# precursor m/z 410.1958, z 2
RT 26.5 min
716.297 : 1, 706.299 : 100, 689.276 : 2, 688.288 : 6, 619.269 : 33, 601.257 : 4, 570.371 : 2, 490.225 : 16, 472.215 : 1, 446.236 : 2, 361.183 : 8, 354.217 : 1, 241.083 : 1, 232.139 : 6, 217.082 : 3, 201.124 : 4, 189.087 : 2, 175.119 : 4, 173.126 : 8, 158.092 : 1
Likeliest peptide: ISEEEGR
Estimated confidence: 0.99
Alternative assignments: none close
Modifications: none
Calculated monoisotopic mass: 818.3770 Da
Mass error: +0.0 ppm
Cleavages seen: 6 of 6
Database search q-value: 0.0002
From protein: Chaperone DnaJ-domain superfamily protein (At5g22080, Q9C580)
Residues: 170-176
Protein's organism: Arabidopsis thaliana
Order taken from the database: none
Assignments:
175.12	y1
232.14	y2
361.18	y3
490.23	y4
619.27	y5
706.30	y6
201.12	b2
158.09	y1-NH3
472.22	y4-H2O
601.26	y5-H2O
688.29	y6-H2O
689.28	y6-NH3
173.13	a2
189.09	internal SE-CO
217.08	internal SE

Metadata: Species of origin: Arabidopsis thaliana. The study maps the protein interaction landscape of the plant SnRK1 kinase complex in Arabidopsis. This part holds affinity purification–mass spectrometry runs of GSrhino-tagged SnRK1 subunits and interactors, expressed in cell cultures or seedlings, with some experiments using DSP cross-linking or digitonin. The peptides result from digestion with trypsin.